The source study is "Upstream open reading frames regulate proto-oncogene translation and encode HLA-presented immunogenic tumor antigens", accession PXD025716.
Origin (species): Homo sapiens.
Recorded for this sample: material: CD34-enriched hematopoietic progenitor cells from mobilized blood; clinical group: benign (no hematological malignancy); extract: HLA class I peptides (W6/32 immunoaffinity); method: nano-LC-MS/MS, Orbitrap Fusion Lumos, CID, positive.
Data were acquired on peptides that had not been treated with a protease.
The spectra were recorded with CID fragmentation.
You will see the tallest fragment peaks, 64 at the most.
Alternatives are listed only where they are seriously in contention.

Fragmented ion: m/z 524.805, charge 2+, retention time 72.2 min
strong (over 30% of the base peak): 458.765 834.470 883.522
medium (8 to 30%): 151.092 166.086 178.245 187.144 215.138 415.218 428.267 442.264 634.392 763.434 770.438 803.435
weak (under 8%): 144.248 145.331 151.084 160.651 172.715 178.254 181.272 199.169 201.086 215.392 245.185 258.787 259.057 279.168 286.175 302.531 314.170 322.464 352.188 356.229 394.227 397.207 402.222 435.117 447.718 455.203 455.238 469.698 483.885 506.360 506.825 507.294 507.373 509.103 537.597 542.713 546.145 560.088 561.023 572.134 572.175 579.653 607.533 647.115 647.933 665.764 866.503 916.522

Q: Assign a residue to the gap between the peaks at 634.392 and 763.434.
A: The difference is 129.042, which corresponds to glutamate (E), residue mass 129.043.

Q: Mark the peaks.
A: y1 166.086, y2 279.168, y5 634.392, y6 763.434, y7 834.470, b2 215.138, b3 286.175, b4 415.218, b7 770.438, b8 883.522, b8++ 442.264, b4-H2O 397.207, b8-NH3 866.503, a2 187.144, AE internal 201.086, IAE internal 314.170, IKN internal 356.229

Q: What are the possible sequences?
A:
1. TIAEIKNLF (confidence 99%)

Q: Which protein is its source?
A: Very-long-chain enoyl-CoA reductase (TECR, Q9NZ01), residues 28 to 36.

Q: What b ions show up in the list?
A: b2, b3, b4, b7 and b8.

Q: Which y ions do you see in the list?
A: y1, y2, y5, y6 and y7.

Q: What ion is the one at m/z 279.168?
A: The ion at m/z 279.168 is y2, corresponding to the last 2 residues (LF), charge 1+.